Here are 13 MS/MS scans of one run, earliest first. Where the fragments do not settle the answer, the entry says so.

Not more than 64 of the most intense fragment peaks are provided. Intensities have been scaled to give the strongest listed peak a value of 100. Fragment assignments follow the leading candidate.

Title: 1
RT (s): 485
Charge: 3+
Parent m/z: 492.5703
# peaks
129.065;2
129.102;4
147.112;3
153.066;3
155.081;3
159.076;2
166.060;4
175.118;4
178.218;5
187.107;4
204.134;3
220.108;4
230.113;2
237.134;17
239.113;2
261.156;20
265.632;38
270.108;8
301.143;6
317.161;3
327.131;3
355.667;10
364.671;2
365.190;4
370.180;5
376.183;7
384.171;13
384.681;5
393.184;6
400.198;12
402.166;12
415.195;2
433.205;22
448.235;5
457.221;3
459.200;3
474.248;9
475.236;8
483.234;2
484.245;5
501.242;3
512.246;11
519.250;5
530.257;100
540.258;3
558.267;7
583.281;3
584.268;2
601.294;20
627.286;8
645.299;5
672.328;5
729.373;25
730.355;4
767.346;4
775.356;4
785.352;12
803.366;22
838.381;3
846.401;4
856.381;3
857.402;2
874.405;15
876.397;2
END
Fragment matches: 147.112 y_1 | 204.134 y_2 | 261.156 y_3 | 376.183 y_4 | 433.205 y_5 | 530.257 y_6 | 265.632 y_6²⁺ | 601.294 y_7 | 672.328 y_8 | 237.134 b_2 | 400.198 b_3 | 501.242 b_4 | 558.267 b_5 | 645.299 b_6 | 803.366 b_8 | 874.405 b_9 | 129.102 y_1-H2O | 187.107 y_2-NH3 | 415.195 y_5-H2O | 512.246 y_6-H2O | 583.281 y_7-H2O | 584.268 y_7-NH3 | 483.234 b_4-H2O | 540.258 b_5-H2O | 627.286 b_6-H2O | 364.671 b_7-H2O²⁺ | 785.352 b_8-H2O | 393.184 b_8-H2O²⁺ | 129.065 internal GA | 155.081 internal PG | 159.076 internal TG | 230.113 internal TGA | 270.108 internal PGD | 327.131 internal PGDG | 459.200 internal HYTG
Matches:
  VHYTGSTGAAPGDGGK with an M+1 precursor - very strong

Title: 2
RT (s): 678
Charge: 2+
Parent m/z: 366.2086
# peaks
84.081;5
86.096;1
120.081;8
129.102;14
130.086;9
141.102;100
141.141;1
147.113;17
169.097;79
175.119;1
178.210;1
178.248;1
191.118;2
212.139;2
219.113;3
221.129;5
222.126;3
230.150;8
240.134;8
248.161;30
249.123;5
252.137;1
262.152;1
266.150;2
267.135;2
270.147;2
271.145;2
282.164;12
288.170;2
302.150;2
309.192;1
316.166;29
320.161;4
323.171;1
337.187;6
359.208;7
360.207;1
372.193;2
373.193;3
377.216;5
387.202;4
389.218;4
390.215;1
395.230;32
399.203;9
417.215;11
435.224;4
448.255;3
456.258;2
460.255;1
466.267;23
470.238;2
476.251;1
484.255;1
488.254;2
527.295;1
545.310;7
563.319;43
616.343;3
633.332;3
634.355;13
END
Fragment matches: 147.113 y_1 | 248.161 y_2 | 395.230 y_3 | 466.267 y_4 | 563.319 y_5 | 282.164 y_5²⁺ | 634.355 y_6 | 169.097 b_2 | 266.150 b_3 | 337.187 b_4 | 484.255 b_5 | 129.102 y_1-H2O | 130.086 y_1-NH3 | 230.150 y_2-H2O | 377.216 y_3-H2O | 448.255 y_4-H2O | 545.310 y_5-H2O | 616.343 y_6-H2O | 141.102 a_2 | 309.192 a_4 | 456.258 a_5 | 191.118 internal AF-CO | 219.113 internal AF | 221.129 internal FT-CO | 240.134 internal APA | 249.123 internal FT | 302.150 internal AFT-H2O | 316.166 internal PAF | 320.161 internal AFT | 387.202 internal APAF | 417.215 internal PAFT | 84.081 imm(K-NH3) | 120.081 imm(F)
Matches:
  PAPAFTK - very strong

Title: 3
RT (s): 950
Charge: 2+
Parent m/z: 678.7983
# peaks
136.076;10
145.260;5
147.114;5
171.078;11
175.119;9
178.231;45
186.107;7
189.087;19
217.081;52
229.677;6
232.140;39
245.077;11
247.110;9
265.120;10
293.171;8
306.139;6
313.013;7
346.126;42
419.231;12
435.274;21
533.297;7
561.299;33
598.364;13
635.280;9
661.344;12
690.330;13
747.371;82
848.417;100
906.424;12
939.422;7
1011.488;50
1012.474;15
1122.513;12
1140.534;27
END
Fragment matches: none
Matches: no confident match

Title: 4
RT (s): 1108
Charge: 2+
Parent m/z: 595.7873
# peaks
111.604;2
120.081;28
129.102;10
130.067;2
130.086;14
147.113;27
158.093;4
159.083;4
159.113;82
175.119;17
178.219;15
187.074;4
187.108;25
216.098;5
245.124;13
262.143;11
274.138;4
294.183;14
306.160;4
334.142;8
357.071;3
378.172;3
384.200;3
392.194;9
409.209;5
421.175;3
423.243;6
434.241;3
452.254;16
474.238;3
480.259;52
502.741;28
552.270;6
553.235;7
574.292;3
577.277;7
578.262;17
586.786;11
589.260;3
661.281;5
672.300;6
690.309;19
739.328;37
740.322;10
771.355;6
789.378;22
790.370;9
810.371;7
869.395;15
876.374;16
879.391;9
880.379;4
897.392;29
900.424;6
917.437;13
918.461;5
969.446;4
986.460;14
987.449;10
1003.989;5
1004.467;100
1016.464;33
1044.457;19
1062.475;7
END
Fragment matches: 147.113 y_1 | 294.183 y_2 | 452.254 y_4 | 589.260 y_5 | 690.309 y_6 | 789.378 y_7 | 917.437 y_8 | 1004.467 y_9 | 502.741 y_9²⁺ | 552.270 y_10²⁺ | 187.108 b_2 | 274.138 b_3 | 739.328 b_7 | 810.371 b_8 | 897.392 b_9 | 1044.457 b_10 | 129.102 y_1-H2O | 130.086 y_1-NH3 | 434.241 y_4-H2O | 672.300 y_6-H2O | 771.355 y_7-H2O | 900.424 y_8-NH3 | 986.460 y_9-H2O | 987.449 y_9-NH3 | 879.391 b_9-H2O | 880.379 b_9-NH3 | 159.113 a_2 | 869.395 a_9 | 1016.464 a_10 | 586.786 p-H2O²⁺ | 216.098 internal SQ | 120.081 imm(F)
Matches:
  SVSQVTDASFK + a sodium ion in place of a proton (+21.982 Da) (site open) - strong

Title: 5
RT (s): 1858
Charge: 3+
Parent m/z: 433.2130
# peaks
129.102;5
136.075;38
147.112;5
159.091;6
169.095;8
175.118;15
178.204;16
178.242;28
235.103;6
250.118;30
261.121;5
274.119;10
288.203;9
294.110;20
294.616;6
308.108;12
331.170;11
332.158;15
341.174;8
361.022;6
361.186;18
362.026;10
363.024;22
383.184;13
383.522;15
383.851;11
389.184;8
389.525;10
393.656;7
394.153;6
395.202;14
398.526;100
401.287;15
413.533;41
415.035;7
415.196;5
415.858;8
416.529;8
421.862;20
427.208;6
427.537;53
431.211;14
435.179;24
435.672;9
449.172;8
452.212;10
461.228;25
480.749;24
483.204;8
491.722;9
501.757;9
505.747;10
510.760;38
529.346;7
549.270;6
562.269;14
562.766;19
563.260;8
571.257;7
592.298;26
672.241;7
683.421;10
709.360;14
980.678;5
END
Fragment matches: 175.118 y_1 | 288.203 y_2 | 401.287 y_3 | 529.346 y_4 | 683.421 y_6 | 461.228 y_8²⁺ | 510.760 y_9²⁺ | 592.298 y_10²⁺ | 501.757 y_9-H2O²⁺ | 250.118 a_2 | 427.208 p-H2O³⁺ | 427.537 p-NH3³⁺ | 136.075 imm(Y)
Matches:
  NYVAEGPQILR with a calcium ion in place of two protons (+37.947 Da) (unlocalised) - strong

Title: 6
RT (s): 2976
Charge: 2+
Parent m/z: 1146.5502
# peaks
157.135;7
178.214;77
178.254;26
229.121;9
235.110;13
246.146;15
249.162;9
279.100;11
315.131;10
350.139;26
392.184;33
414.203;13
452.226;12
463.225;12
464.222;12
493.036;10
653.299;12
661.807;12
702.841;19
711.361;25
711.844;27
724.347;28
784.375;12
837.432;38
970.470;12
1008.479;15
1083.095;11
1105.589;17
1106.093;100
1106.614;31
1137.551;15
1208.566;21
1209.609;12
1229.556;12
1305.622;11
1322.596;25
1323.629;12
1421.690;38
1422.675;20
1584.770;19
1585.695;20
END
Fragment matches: 246.146 y_2 | 970.470 y_8 | 452.226 b_5 | 724.347 b_8 | 837.432 b_9 | 1008.479 b_11 | 1208.566 b_13 | 1322.596 b_14 | 661.807 b_14²⁺ | 1421.690 b_15 | 1584.770 b_16 | 229.121 y_2-NH3 | 463.225 y_4-NH3 | 653.299 b_14-NH3²⁺ | 702.841 b_15-NH3²⁺ | 784.375 b_16-NH3²⁺ | 1137.551 p-H2O²⁺ | 315.131 internal NEA | 392.184 internal YLD
Matches:
  GSHGLSGQIGNEANVYLDYAIN - strong

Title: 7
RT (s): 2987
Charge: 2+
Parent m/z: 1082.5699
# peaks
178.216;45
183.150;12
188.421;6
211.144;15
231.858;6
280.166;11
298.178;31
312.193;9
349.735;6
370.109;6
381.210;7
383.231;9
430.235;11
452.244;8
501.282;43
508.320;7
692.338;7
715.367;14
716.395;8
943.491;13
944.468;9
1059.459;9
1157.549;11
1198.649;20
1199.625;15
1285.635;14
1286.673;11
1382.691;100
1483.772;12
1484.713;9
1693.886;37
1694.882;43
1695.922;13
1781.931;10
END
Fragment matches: 430.235 y_4 | 501.282 y_5 | 715.367 y_7 | 943.491 y_9 | 1285.635 y_13 | 1382.691 y_14 | 1693.886 y_17 | 383.231 b_4 | 452.244 b_5-H2O | 183.150 internal PL-CO | 211.144 internal PL | 280.166 internal PLS-H2O | 298.178 internal PLS | 312.193 internal TPL | 1694.882 y_17 isotope
Matches:
  ATPLSPLTPGAVDLDVDAPASR with an M+1 precursor - strong

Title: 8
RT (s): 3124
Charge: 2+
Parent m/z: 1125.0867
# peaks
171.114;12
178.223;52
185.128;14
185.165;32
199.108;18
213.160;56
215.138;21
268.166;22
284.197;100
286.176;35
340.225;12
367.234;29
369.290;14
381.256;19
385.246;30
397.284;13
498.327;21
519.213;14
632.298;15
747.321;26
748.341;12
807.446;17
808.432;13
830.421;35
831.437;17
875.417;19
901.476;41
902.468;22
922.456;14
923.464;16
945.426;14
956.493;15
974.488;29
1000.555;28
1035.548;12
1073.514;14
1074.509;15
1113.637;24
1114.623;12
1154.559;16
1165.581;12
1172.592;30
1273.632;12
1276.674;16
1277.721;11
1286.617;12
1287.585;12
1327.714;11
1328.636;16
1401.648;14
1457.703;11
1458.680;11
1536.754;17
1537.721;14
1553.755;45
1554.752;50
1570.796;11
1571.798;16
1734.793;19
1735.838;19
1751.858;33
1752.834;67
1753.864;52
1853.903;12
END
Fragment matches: 807.446 y_7 | 922.456 y_8 | 1035.548 y_9 | 1553.755 y_13 | 1751.858 y_15 | 213.160 b_2 | 284.197 b_3 | 397.284 b_4 | 498.327 b_5 | 1327.714 b_12 | 1734.793 y_15-NH3 | 974.488 y_17-H2O²⁺ | 185.165 a_2 | 268.166 internal ALT-H2O | 286.176 internal ALT | 385.246 internal VALT | 519.213 internal PEYE | 632.298 internal PEYEL | 747.321 internal PEYELD | 923.464 y_8 isotope | 1554.752 y_13 isotope
Matches:
  LVALTPTPEYELDKVNNGLY - strong

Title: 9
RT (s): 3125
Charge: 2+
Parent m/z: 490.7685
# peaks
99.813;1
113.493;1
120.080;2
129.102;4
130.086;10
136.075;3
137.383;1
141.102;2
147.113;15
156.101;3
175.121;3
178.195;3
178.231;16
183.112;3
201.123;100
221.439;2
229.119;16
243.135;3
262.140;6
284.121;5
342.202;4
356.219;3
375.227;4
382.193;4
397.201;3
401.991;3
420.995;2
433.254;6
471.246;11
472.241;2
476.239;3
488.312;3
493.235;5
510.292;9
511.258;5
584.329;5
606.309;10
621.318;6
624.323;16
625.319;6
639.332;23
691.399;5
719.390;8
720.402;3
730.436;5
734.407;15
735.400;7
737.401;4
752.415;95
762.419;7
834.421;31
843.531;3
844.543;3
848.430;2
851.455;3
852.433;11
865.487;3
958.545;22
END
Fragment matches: 147.113 y_1 | 262.140 y_2 | 375.227 y_3 | 488.312 y_4 | 639.332 y_5 | 752.415 y_6 | 433.254 y_7²⁺ | 229.119 b_2 | 342.202 b_3 | 606.309 b_5 | 719.390 b_6 | 834.421 b_7 | 129.102 y_1-H2O | 130.086 y_1-NH3 | 621.318 y_5-H2O | 734.407 y_6-H2O | 735.400 y_6-NH3 | 201.123 a_2 | 691.399 a_6
Matches:
  DILEILDK, carrying a sodium ion in place of a proton (+21.982 Da) at an undetermined site - strong

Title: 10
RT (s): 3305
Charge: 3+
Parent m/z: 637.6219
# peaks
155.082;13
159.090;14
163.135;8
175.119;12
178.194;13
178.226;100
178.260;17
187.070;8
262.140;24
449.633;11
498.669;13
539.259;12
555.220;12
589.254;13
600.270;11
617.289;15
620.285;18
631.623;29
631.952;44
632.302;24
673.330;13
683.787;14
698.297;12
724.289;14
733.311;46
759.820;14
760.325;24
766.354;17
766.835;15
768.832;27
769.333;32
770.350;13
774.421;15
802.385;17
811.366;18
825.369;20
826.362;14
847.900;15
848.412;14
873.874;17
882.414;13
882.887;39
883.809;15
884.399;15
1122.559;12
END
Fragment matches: none
Matches: not identified

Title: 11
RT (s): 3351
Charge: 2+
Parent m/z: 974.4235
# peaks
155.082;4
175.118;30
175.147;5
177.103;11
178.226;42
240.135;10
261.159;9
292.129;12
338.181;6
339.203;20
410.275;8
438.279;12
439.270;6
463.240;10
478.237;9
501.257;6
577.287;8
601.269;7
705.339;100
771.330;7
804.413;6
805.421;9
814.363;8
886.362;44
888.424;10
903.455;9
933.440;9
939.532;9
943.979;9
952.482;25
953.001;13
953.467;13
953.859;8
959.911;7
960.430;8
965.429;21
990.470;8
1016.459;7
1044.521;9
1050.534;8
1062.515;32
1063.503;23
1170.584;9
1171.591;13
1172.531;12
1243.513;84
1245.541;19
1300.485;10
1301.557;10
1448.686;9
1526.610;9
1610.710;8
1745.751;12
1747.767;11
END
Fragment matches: 175.118 y_1 | 338.181 y_2 | 705.339 y_5 | 933.440 y_7 | 292.129 b_3 | 771.330 b_8 | 886.362 b_9 | 1243.513 b_12 | 1526.610 y_13-NH3 | 177.103 a_2 | 965.429 p-H2O²⁺
Matches:
  GFSLSGAEDELDGFYYR + a sodium ion in place of a proton (+21.982 Da) (site open) - weak

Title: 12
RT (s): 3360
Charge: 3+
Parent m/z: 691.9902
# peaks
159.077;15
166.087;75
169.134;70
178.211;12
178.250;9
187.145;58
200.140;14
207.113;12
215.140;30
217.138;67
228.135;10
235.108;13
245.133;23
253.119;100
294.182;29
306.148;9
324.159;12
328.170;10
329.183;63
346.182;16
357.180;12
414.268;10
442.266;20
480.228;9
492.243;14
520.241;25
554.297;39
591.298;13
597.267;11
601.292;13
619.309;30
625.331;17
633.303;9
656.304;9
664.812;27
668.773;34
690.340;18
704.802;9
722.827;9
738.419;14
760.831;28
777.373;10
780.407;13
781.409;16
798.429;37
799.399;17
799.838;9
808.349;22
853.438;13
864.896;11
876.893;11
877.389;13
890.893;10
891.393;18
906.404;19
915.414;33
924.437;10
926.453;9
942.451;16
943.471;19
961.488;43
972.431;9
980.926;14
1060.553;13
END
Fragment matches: 294.182 y_2 | 554.297 y_4 | 625.331 y_5 | 738.419 y_6 | 891.393 y_7 | 664.812 y_12²⁺ | 808.349 y_15²⁺ | 864.896 y_16²⁺ | 915.414 y_17²⁺ | 980.926 y_18²⁺ | 245.133 b_2 | 346.182 b_3 | 656.304 y_12-NH3²⁺ | 799.838 y_15-NH3²⁺ | 906.404 y_17-H2O²⁺ | 328.170 b_3-H2O | 217.138 a_2
Matches:
  LMTLGDDGPSPVDIAPYFK with a calcium ion in place of two protons (+37.947 Da); the site is not settled - strong

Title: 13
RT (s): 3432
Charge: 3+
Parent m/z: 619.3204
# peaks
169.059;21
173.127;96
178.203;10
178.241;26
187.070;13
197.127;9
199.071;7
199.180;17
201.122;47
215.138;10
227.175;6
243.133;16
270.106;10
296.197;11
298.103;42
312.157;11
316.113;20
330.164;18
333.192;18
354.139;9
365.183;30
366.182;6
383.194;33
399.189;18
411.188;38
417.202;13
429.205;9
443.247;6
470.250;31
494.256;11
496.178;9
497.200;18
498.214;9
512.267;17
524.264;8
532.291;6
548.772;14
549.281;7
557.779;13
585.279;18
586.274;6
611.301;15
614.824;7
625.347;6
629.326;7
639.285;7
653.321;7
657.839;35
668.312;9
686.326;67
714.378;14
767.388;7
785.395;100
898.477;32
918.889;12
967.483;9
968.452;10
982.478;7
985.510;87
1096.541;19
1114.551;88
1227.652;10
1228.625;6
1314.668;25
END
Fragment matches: none
Matches: no confident match

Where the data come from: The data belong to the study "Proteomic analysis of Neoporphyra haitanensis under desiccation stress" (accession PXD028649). The material is from Pyropia haitanensis. The sample: material: thalli; treatment: desiccation to 5% relative water content. Proteins were cut into peptides with trypsin. Setup: Orbitrap Fusion Lumos, HCD.